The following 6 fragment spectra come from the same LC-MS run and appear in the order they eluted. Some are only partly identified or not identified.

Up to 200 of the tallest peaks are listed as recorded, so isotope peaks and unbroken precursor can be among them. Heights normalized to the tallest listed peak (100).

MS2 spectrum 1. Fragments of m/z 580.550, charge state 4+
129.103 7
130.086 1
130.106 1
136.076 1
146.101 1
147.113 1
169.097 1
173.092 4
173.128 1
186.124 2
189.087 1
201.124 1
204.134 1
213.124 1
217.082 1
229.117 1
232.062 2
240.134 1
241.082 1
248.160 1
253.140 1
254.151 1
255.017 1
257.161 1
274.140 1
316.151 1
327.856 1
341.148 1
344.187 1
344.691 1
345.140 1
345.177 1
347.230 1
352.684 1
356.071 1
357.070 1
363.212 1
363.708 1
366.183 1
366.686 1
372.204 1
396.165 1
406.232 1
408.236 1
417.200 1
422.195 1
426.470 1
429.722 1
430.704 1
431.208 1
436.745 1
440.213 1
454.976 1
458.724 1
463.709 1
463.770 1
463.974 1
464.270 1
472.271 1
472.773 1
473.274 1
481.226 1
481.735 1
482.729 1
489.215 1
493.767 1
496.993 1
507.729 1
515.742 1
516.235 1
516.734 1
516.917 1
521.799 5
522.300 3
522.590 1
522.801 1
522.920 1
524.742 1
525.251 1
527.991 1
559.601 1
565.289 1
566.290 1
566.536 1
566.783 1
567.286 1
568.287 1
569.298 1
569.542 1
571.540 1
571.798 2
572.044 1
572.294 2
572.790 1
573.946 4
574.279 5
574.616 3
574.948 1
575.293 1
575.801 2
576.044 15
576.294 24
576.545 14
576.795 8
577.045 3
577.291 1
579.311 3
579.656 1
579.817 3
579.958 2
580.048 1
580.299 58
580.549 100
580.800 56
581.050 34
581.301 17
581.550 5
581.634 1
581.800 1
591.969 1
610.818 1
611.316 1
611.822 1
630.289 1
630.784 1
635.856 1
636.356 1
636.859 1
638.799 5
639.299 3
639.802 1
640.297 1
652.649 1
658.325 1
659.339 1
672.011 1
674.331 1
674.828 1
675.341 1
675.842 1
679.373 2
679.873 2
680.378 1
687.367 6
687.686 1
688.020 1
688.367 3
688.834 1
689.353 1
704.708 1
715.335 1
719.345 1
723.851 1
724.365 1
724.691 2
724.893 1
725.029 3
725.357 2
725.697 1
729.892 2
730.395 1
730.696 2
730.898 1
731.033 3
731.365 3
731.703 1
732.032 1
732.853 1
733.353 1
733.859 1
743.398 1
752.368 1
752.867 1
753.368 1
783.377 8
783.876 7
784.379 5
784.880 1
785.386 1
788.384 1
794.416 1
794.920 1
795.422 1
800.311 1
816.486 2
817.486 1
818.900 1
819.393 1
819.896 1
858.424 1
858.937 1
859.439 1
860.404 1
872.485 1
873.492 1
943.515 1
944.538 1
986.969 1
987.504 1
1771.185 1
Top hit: KESKEEETSIDVAGKPNEVTK isolated at M+1
ID confidence: fairly high
Ion assignments:
147.11 → y1
248.16 → y2
347.23 → y3
687.37 → y6
344.19 → y6^2
408.24 → y7^2
872.49 → y8
436.75 → y8^2
943.52 → y9
472.27 → y9^2
521.80 → y10^2
635.86 → y12^2
679.37 → y13^2
729.89 → y14^2
794.42 → y15^2
858.94 → y16^2
987.50 → y18^2
687.69 → y19^3
730.70 → y20^3
345.18 → b3
173.09 → b3^2
366.18 → b6^2
860.40 → b7
430.70 → b7^2
481.23 → b8^2
524.74 → b9^2
638.80 → b11^2
723.85 → b13^2
752.37 → b14^2
724.69 → b20^3
129.10 → y1-H2O
130.09 → y1-NH3
240.13 → b2-H2O
422.20 → b7-NH3^2
515.74 → b9-H2O^2
516.24 → b9-NH3^2
630.29 → b11-NH3^2
715.34 → b13-NH3^2
575.80 → precursor-H2O^4
576.04 → precursor-NH3^4
580.30 → precursor^4
173.13 → internal-SI-CO
186.12 → internal-GK
189.09 → internal-TS
201.12 → internal-SI
217.08 → internal-ES
229.12 → internal-ID
257.16 → internal-AGK
316.15 → internal-SID
341.15 → internal-PNE
417.20 → internal-TSID
440.21 → internal-PNEV
130.11 → y1-H2O iso1
344.69 → y6^2 iso1
366.69 → b6^2 iso1
431.21 → b7^2 iso1
472.77 → y9^2 iso1
473.27 → y9^2 iso2
516.73 → b9-NH3^2 iso1
522.30 → y10^2 iso1
522.80 → y10^2 iso2
576.29 → precursor-NH3^4 iso1
576.55 → precursor-NH3^4 iso2
576.80 → precursor-NH3^4 iso3
580.55 → precursor^4 iso1
580.80 → precursor^4 iso2
581.05 → precursor^4 iso3
636.36 → y12^2 iso1
636.86 → y12^2 iso2
639.30 → b11^2 iso1
639.80 → b11^2 iso2
640.30 → b11^2 iso3
679.87 → y13^2 iso1
680.38 → y13^2 iso2
688.02 → y19^3 iso1
688.37 → y6 iso1
725.03 → b20^3 iso1
730.40 → y14^2 iso1
730.90 → y14^2 iso2
731.03 → y20^3 iso1
731.37 → y20^3 iso2
731.70 → y20^3 iso3
752.87 → b14^2 iso1
753.37 → b14^2 iso2
794.92 → y15^2 iso1
795.42 → y15^2 iso2
859.44 → y16^2 iso1
873.49 → y8 iso1

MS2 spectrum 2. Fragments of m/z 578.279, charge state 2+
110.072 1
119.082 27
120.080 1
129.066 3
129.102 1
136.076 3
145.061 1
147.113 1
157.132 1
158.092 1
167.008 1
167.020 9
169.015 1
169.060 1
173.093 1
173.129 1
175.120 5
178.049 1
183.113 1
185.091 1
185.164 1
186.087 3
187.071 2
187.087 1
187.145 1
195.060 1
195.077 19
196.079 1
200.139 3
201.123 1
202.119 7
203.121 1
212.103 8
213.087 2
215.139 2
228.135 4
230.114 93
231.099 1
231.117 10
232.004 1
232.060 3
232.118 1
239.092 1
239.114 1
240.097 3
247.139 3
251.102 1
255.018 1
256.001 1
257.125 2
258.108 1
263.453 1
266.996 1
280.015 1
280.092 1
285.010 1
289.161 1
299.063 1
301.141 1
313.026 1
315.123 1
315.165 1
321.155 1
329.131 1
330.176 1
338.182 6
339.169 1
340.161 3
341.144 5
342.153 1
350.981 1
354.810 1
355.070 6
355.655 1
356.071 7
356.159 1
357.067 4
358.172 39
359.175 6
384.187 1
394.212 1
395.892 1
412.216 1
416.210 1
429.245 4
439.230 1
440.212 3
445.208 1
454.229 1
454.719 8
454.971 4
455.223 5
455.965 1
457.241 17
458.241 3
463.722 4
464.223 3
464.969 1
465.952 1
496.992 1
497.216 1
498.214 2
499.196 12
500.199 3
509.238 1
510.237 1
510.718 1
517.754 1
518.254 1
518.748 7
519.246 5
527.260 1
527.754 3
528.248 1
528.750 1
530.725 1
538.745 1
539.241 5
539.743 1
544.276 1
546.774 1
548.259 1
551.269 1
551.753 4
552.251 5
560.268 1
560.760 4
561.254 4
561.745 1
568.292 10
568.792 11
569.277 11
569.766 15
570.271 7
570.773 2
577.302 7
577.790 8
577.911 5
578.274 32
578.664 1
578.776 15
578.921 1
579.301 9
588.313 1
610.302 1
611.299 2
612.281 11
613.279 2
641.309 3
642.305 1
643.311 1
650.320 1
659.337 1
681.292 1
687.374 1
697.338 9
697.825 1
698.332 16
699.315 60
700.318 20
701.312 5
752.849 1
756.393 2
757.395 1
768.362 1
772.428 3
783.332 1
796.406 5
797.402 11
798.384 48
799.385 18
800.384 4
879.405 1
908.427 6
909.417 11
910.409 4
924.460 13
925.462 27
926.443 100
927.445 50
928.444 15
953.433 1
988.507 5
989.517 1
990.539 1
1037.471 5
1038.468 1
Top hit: TQQ(+0.98)VSLC(+57.02)YR
ID confidence: fairly high
Not ruled out: TQQVSLC(+57.02)YR isolated at M+1 - very low
Deamidation and a 13C precursor both add about 1 Da.
Ion assignments (top candidate):
175.12 → y1
338.18 → y2
498.21 → y3
611.30 → y4
698.33 → y5
797.40 → y6
926.44 → y7
463.72 → y7^2
527.75 → y8^2
230.11 → b2
158.09 → y1-NH3
321.16 → y2-NH3
908.43 → y7-H2O
909.42 → y7-NH3
454.72 → y7-H2O^2
1037.47 → y8-NH3
518.75 → y8-H2O^2
212.10 → b2-H2O
213.09 → b2-NH3
341.14 → b3-H2O
440.21 → b4-H2O
202.12 → a2
569.28 → precursor-H2O^2
569.77 → precursor-NH3^2
578.27 → precursor^2
173.13 → internal-SL-CO
183.11 → internal-SL-H2O
201.12 → internal-SL
258.11 → internal-QQ(+0.98)
136.08 → imm(Y)
203.12 → a2 iso1
231.12 → b2 iso1
232.12 → b2 iso2
455.22 → y7-H2O^2 iso1
464.22 → y7^2 iso1
519.25 → y8-H2O^2 iso1
570.27 → precursor-NH3^2 iso1
570.77 → precursor-NH3^2 iso2
578.78 → precursor^2 iso1
927.45 → y7 iso1
928.44 → y7 iso2
1038.47 → y8-NH3 iso1

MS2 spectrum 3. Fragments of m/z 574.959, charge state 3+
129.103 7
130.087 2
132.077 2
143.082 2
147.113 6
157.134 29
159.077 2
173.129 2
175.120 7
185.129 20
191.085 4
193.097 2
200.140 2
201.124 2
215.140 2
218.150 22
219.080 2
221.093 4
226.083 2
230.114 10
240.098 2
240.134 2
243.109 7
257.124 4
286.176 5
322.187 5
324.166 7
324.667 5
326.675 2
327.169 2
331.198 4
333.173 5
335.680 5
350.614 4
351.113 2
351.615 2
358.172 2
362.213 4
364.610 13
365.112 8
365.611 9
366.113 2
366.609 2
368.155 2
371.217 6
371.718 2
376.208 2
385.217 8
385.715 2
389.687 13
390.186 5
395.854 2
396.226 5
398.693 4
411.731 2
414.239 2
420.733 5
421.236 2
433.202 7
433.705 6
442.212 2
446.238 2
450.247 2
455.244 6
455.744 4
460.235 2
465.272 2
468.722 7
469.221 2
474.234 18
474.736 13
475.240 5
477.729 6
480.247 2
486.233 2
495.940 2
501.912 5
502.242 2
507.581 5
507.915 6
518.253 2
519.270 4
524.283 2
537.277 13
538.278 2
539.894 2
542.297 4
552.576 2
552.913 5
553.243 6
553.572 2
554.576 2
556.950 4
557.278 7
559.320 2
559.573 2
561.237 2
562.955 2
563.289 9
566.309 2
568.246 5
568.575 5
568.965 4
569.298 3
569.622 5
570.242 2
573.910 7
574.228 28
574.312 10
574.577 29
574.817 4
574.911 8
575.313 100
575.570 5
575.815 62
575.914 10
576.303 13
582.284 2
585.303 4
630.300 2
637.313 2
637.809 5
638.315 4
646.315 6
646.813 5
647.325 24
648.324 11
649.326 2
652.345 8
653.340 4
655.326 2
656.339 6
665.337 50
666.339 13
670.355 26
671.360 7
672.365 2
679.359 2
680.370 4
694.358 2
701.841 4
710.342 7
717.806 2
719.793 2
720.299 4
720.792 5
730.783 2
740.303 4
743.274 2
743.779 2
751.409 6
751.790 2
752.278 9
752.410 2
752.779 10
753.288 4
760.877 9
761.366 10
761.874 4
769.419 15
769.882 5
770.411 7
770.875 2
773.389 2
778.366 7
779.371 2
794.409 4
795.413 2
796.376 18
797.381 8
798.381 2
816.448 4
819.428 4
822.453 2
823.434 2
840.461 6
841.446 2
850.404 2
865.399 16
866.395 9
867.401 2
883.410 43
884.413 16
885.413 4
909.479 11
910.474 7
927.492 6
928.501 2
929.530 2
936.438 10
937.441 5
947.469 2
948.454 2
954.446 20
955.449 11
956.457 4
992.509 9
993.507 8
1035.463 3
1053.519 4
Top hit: ALTQQQVASMQSQFR
ID confidence: high
Ion assignments:
175.12 → y1
322.19 → y2
450.25 → y3
537.28 → y4
665.34 → y5
333.17 → y5^2
796.38 → y6
398.69 → y6^2
883.41 → y7
442.21 → y7^2
954.45 → y8
477.73 → y8^2
1053.52 → y9
655.33 → y11^2
769.88 → y13^2
185.13 → b2
286.18 → b3
414.24 → b4
542.30 → b5
670.36 → b6
769.42 → b7
840.46 → b8
927.49 → b9
519.27 → y4-H2O
647.33 → y5-H2O
324.17 → y5-H2O^2
778.37 → y6-H2O
389.69 → y6-H2O^2
865.40 → y7-H2O
433.20 → y7-H2O^2
936.44 → y8-H2O
468.72 → y8-H2O^2
518.25 → y9-H2O^2
582.28 → y10-H2O^2
646.32 → y11-H2O^2
710.34 → y12-H2O^2
760.88 → y13-H2O^2
761.37 → y13-NH3^2
396.23 → b4-H2O
524.28 → b5-H2O
652.35 → b6-H2O
751.41 → b7-H2O
822.45 → b8-H2O
823.43 → b8-NH3
909.48 → b9-H2O
157.13 → a2
159.08 → internal-AS
191.09 → internal-SM-CO
215.14 → internal-LT
219.08 → internal-SM
230.11 → internal-TQ
257.12 → internal-QQ
358.17 → internal-TQQ
486.23 → internal-TQQQ
324.67 → y5-H2O^2 iso1
390.19 → y6-H2O^2 iso1
433.71 → y7-H2O^2 iso1
469.22 → y8-H2O^2 iso1
538.28 → y4 iso1
646.81 → y11-H2O^2 iso1
648.32 → y5-H2O iso1
649.33 → y5-H2O iso2
666.34 → y5 iso1
671.36 → b6 iso1
672.37 → b6 iso2
752.41 → b7-H2O iso1
761.87 → y13-NH3^2 iso1
779.37 → y6-H2O iso1
797.38 → y6 iso1
798.38 → y6 iso2
866.40 → y7-H2O iso1
867.40 → y7-H2O iso2
884.41 → y7 iso1
885.41 → y7 iso2
910.47 → b9-H2O iso1
928.50 → b9 iso1
937.44 → y8-H2O iso1
955.45 → y8 iso1
956.46 → y8 iso2

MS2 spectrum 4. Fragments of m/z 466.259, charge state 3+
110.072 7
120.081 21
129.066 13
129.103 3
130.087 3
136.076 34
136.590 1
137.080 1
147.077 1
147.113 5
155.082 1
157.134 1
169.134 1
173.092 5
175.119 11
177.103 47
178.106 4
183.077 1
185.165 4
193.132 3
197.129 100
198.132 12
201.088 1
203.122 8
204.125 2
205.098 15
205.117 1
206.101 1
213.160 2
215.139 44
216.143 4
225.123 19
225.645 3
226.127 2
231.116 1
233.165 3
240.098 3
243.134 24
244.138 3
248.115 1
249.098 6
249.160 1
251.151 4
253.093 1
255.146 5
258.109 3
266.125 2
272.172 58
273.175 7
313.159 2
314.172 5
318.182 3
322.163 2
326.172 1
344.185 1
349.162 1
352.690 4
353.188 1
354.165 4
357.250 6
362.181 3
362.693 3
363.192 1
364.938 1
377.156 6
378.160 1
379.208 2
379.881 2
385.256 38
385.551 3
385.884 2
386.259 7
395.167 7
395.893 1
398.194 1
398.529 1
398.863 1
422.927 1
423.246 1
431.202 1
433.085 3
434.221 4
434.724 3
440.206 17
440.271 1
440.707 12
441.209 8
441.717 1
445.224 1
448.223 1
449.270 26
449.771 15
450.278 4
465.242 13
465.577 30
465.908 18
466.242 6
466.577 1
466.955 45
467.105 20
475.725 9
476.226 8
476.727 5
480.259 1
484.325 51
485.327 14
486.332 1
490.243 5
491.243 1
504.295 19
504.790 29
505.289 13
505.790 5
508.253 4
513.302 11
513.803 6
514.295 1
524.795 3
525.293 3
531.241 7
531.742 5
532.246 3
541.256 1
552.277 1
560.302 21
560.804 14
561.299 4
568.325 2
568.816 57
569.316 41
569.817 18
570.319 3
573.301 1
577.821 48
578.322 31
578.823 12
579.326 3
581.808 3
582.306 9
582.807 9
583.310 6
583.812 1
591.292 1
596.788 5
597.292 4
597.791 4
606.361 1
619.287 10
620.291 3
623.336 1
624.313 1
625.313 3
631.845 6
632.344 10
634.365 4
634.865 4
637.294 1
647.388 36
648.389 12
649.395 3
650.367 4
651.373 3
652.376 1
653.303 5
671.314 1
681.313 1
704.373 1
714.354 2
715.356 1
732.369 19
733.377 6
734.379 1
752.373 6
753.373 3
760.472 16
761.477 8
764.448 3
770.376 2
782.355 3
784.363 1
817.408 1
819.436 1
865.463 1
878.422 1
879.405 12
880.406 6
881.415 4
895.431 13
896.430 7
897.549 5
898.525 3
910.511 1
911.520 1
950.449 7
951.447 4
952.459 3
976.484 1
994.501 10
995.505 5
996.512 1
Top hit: EIQ(+0.98)QHLYVIPR
ID confidence: fairly high
Ion assignments:
175.12 → y1
272.17 → y2
136.59 → y2^2
385.26 → y3
193.13 → y3^2
484.33 → y4
647.39 → y5
760.47 → y6
449.27 → y7^2
513.30 → y8^2
577.82 → y9^2
385.55 → y9^3
634.37 → y10^2
423.25 → y10^3
243.13 → b2
637.29 → b5
255.15 → y2-NH3
504.79 → y8-NH3^2
225.12 → b2-H2O
354.17 → b3-H2O
619.29 → b5-H2O
732.37 → b6-H2O
895.43 → b7-H2O
448.22 → b7-H2O^2
994.50 → b8-H2O
215.14 → a2
344.19 → a3
185.17 → internal-VI-CO
213.16 → internal-VI
251.15 → internal-HL
258.11 → internal-Q(+0.98)Q
266.13 → internal-QH
379.21 → internal-QHL
395.17 → internal-Q(+0.98)QH
508.25 → internal-IQ(+0.98)QH
110.07 → imm(H)
136.08 → imm(Y)
137.08 → imm(Y) iso1
216.14 → a2 iso1
226.13 → b2-H2O iso1
244.14 → b2 iso1
273.18 → y2 iso1
385.88 → y9^3 iso1
386.26 → y3 iso1
449.77 → y7^2 iso1
450.28 → y7^2 iso2
485.33 → y4 iso1
486.33 → y4 iso2
505.29 → y8-NH3^2 iso1
505.79 → y8-NH3^2 iso2
513.80 → y8^2 iso1
578.32 → y9^2 iso1
578.82 → y9^2 iso2
579.33 → y9^2 iso3
620.29 → b5-H2O iso1
634.87 → y10^2 iso1
648.39 → y5 iso1
649.40 → y5 iso2
733.38 → b6-H2O iso1
734.38 → b6-H2O iso2
761.48 → y6 iso1
896.43 → b7-H2O iso1
995.51 → b8-H2O iso1
996.51 → b8-H2O iso2

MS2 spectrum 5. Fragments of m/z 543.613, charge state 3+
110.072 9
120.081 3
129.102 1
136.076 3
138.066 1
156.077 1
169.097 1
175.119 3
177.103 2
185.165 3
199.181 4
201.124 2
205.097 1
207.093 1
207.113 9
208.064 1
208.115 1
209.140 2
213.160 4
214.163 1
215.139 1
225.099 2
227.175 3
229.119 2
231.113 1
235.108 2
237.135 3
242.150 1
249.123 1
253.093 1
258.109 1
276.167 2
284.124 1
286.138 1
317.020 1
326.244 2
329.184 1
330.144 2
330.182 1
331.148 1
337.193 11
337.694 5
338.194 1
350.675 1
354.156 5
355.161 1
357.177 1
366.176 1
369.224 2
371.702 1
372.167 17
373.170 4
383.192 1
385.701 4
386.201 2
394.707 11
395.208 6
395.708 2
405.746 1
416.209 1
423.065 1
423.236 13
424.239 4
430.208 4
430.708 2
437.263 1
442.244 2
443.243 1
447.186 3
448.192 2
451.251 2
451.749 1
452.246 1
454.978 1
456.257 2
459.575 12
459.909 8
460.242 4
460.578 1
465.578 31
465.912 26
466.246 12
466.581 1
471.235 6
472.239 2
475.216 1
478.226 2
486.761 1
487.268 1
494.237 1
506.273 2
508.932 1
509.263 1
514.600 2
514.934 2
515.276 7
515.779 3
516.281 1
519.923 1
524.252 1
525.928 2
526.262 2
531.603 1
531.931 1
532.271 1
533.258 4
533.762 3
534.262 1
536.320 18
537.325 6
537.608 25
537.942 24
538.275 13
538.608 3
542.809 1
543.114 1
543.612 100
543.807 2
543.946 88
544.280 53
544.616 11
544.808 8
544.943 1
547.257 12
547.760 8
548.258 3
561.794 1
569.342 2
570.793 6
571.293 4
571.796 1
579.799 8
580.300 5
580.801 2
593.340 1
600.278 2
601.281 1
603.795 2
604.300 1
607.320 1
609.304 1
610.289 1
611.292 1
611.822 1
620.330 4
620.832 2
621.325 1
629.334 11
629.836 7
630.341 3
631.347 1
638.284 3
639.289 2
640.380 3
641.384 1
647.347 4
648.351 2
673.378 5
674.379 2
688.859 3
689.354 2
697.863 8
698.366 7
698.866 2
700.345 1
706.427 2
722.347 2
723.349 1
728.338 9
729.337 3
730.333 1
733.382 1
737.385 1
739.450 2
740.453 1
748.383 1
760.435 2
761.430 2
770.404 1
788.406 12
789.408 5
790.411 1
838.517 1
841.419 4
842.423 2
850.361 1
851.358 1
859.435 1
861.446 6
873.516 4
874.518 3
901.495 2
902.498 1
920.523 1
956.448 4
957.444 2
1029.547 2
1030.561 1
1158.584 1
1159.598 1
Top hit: SFHVEGALN(+0.98)HIFTR
ID confidence: high
Ion assignments:
175.12 → y1
276.17 → y2
423.24 → y3
536.32 → y4
673.38 → y5
337.19 → y5^2
788.41 → y6
394.71 → y6^2
901.50 → y7
451.25 → y7^2
1029.55 → y9
515.28 → y9^2
1158.58 → y10
579.80 → y10^2
629.33 → y11^2
697.86 → y12^2
465.58 → y12^3
514.60 → y13^3
235.11 → b2
372.17 → b3
471.24 → b4
600.28 → b5
728.34 → b7
841.42 → b8
956.45 → b9
547.26 → b10^2
603.80 → b11^2
385.70 → y6-H2O^2
442.24 → y7-H2O^2
506.27 → y9-H2O^2
570.79 → y10-H2O^2
620.33 → y11-H2O^2
688.86 → y12-H2O^2
354.16 → b3-H2O
207.11 → a2
443.24 → a4
700.35 → a7
537.61 → precursor-H2O^3
543.61 → precursor^3
201.12 → internal-VE-CO
209.14 → internal-HV-CO
225.10 → internal-N(+0.98)H-CO
229.12 → internal-VE
231.11 → internal-FT-H2O
237.14 → internal-HV
242.15 → internal-GAL
249.12 → internal-FT
253.09 → internal-N(+0.98)H
258.11 → internal-EGA
286.14 → internal-VEG
357.18 → internal-VEGA
366.18 → internal-HVE
110.07 → imm(H)
120.08 → imm(F)
208.12 → a2 iso1
337.69 → y5^2 iso1
338.19 → y5^2 iso2
355.16 → b3-H2O iso1
373.17 → b3 iso1
386.20 → y6-H2O^2 iso1
395.21 → y6^2 iso1
395.71 → y6^2 iso2
424.24 → y3 iso1
451.75 → y7^2 iso1
452.25 → y7^2 iso2
465.91 → y12^3 iso1
466.25 → y12^3 iso2
466.58 → y12^3 iso3
472.24 → b4 iso1
514.93 → y13^3 iso1
515.78 → y9^2 iso1
516.28 → y9^2 iso2
537.33 → y4 iso1
537.94 → precursor-H2O^3 iso1
538.28 → precursor-H2O^3 iso2
538.61 → precursor-H2O^3 iso3
543.95 → precursor^3 iso1
544.28 → precursor^3 iso2
544.62 → precursor^3 iso3
547.76 → b10^2 iso1
548.26 → b10^2 iso2
571.29 → y10-H2O^2 iso1
571.80 → y10-H2O^2 iso2
580.30 → y10^2 iso1
580.80 → y10^2 iso2
601.28 → b5 iso1
604.30 → b11^2 iso1
620.83 → y11-H2O^2 iso1
629.84 → y11^2 iso1
630.34 → y11^2 iso2
674.38 → y5 iso1
698.37 → y12^2 iso1
698.87 → y12^2 iso2
729.34 → b7 iso1
789.41 → y6 iso1
790.41 → y6 iso2
842.42 → b8 iso1
902.50 → y7 iso1
957.44 → b9 iso1

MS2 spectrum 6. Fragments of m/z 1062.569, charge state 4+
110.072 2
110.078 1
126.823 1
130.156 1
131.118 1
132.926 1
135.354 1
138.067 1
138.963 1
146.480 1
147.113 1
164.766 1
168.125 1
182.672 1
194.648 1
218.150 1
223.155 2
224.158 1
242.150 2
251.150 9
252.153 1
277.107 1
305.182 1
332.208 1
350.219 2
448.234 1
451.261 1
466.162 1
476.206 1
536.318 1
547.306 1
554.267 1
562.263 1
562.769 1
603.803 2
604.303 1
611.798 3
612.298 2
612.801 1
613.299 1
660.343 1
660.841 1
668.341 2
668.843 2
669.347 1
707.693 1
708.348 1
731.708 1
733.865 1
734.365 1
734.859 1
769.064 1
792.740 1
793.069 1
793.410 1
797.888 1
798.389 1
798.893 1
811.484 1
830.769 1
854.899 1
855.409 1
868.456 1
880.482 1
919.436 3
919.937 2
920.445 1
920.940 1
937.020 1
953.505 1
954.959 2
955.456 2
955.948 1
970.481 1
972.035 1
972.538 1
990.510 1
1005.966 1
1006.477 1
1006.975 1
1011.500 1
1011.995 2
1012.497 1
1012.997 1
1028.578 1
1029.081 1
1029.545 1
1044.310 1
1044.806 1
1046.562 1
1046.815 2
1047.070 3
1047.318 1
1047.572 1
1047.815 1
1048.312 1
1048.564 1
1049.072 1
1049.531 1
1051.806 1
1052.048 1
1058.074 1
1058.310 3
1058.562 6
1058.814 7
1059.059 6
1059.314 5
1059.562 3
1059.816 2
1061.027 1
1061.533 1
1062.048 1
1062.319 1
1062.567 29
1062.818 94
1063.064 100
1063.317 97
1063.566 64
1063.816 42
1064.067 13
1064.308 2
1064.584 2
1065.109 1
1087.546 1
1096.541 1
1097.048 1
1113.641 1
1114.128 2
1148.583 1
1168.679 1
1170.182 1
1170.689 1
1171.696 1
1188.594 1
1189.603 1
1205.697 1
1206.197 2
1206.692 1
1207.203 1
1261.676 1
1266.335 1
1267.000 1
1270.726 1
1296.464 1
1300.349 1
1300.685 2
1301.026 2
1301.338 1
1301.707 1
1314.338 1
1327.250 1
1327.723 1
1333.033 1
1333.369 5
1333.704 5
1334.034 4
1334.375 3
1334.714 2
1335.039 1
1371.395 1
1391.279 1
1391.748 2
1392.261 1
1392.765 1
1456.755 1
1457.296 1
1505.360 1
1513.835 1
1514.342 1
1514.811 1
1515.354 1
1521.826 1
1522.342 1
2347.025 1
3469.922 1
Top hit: HLVTMATSEHVIM(+15.99)QNEALVALALIAALELGTAEKDLESAK
ID confidence: low
Not ruled out: HLVTM(+15.99)ATSEHVIMQNEALVALALIAALELGTAEKDLESAK - low
Positional isomers that this scan does not fully resolve.
Ion assignments (top candidate):
147.11 → y1
218.15 → y2
305.18 → y3
547.31 → y5
990.51 → y9
1148.58 → y11
1261.68 → y12
972.04 → y19^2
1028.58 → y20^2
1113.64 → y22^2
1170.18 → y23^2
1205.70 → y24^2
1327.25 → y26^2
1391.28 → y27^2
1266.34 → y36^3
1333.03 → y38^3
251.15 → b2
350.22 → b3
451.26 → b4
970.48 → b9
554.27 → b10^2
603.80 → b11^2
660.34 → b12^2
733.87 → b13^2
797.89 → b14^2
854.90 → b15^2
919.44 → b16^2
954.96 → b17^2
1011.50 → b18^2
707.69 → b19^3
1096.54 → b20^2
769.06 → b21^3
1188.59 → b22^2
792.74 → b22^3
1301.71 → b24^2
332.21 → b3-H2O
1087.55 → b20-H2O^2
223.16 → a2
1046.56 → precursor-CH4SO^4
1058.07 → precursor-H2O^4
1058.31 → precursor-NH3^4
1062.57 → precursor^4
110.07 → imm(H)
224.16 → a2 iso1
252.15 → b2 iso1
604.30 → b11^2 iso1
660.84 → b12^2 iso1
734.37 → b13^2 iso1
793.07 → b22^3 iso1
793.41 → b22^3 iso2
798.39 → b14^2 iso1
798.89 → b14^2 iso2
919.94 → b16^2 iso1
920.45 → b16^2 iso2
920.94 → b16^2 iso3
955.46 → b17^2 iso1
972.54 → y19^2 iso1
1012.00 → b18^2 iso1
1012.50 → b18^2 iso2
1013.00 → b18^2 iso3
1029.08 → y20^2 iso1
1046.82 → precursor-CH4SO^4 iso1
1047.07 → precursor-CH4SO^4 iso2
1047.32 → precursor-CH4SO^4 iso3
1058.56 → precursor-NH3^4 iso1
1058.81 → precursor-NH3^4 iso2
1059.06 → precursor-NH3^4 iso3
1062.82 → precursor^4 iso1
1063.06 → precursor^4 iso2
1063.32 → precursor^4 iso3
1097.05 → b20^2 iso1
1170.69 → y23^2 iso1
1206.20 → y24^2 iso1
1206.69 → y24^2 iso2
1207.20 → y24^2 iso3
1333.37 → y38^3 iso1
1333.70 → y38^3 iso2
1334.03 → y38^3 iso3

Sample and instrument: Sample from Homo sapiens. The protein sample was treated with trypsin for digestion. Ions fragmented via HCD.